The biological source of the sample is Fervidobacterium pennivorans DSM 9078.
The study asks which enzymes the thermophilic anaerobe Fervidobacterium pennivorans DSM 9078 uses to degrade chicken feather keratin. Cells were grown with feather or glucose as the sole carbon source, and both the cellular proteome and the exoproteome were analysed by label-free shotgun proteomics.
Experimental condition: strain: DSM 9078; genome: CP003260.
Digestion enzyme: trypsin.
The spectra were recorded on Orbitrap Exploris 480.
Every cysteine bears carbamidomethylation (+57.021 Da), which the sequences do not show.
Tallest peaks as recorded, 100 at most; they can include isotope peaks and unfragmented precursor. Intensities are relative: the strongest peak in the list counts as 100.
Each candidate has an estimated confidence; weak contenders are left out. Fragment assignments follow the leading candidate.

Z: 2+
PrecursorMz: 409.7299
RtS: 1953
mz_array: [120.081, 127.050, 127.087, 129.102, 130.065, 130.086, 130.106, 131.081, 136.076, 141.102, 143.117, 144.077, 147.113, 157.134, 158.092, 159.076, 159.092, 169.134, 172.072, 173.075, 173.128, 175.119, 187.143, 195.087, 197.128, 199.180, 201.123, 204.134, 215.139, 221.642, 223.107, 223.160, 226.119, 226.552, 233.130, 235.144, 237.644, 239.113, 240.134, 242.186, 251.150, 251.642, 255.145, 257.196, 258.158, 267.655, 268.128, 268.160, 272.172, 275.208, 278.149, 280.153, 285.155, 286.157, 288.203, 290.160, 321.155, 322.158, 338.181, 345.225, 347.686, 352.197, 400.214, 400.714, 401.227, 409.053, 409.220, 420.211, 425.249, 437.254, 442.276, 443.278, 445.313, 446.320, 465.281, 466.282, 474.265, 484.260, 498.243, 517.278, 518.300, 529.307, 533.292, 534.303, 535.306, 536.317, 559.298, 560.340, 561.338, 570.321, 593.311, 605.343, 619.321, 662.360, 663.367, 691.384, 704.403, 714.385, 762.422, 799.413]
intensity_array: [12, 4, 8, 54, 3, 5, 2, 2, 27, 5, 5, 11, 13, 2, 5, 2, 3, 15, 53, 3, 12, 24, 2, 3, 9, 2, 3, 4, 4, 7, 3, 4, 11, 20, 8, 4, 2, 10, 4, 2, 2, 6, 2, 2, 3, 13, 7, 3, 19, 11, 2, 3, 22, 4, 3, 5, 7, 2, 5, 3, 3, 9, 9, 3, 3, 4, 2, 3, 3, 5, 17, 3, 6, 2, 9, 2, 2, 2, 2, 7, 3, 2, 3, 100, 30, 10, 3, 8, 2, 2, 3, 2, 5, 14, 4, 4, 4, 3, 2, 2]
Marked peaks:
136.076 → immonium Y
144.077 → a2
158.092 → y1-NH3
172.072 → b2
173.075 → b2 iso1
175.119 → y1
267.655 → y4^2
268.128 → b3-NH3
268.160 → y4^2 iso1
285.155 → b3
286.157 → b3 iso1
321.155 → y2-NH3
322.158 → y2-NH3 iso1
338.181 → y2
437.254 → y3
517.278 → y4-NH3
534.303 → y4
535.306 → y4 iso1
704.403 → y6
Top hit: NGIPVYR
Posterior probability: 99%
PTMs: none
Calculated monoisotopic mass: 817.4446 Da
Precursor mass error: +0.7 ppm
Share of listed intensity explained: 42%
Backbone bonds with an ion: 6 of 6
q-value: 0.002
Source protein: Glycosyltransferase (Ferpe_0109, H9U9S8)
Residues: 62-68
Taxon: Fervidobacterium pennivorans
Measured neutral mass: 817.445 Da
Residues whose order the peaks leave open: none